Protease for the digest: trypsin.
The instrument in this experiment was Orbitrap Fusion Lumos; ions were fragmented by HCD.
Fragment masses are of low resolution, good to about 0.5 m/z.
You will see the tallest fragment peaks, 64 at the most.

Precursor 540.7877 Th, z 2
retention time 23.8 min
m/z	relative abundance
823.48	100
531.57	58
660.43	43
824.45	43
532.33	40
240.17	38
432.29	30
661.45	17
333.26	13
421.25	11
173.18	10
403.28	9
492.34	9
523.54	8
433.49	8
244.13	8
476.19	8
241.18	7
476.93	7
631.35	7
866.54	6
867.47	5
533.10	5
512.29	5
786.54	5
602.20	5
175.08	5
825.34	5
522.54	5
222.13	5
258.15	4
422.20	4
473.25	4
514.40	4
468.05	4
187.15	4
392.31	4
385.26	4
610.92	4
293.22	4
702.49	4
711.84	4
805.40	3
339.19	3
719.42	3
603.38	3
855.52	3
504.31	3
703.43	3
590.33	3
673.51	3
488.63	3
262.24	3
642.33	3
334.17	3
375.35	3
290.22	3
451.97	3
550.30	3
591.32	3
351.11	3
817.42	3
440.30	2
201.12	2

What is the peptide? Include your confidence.
EKYEVVASR [very strong]

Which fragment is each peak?
175.08 y1
240.17 b2-H2O
244.13 y2-H2O
258.15 b2
262.24 y2
333.26 y3
403.28 b3-H2O
421.25 b3
422.20 b3 iso1
432.29 y4
433.49 y4 iso1
550.30 b4
631.35 b5-H2O
660.43 y6
661.45 y6 iso1
823.48 y7
824.45 y7 iso1

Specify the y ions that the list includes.
y1, y2, y3, y4, y6 and y7.

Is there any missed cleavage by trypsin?
1: after K2.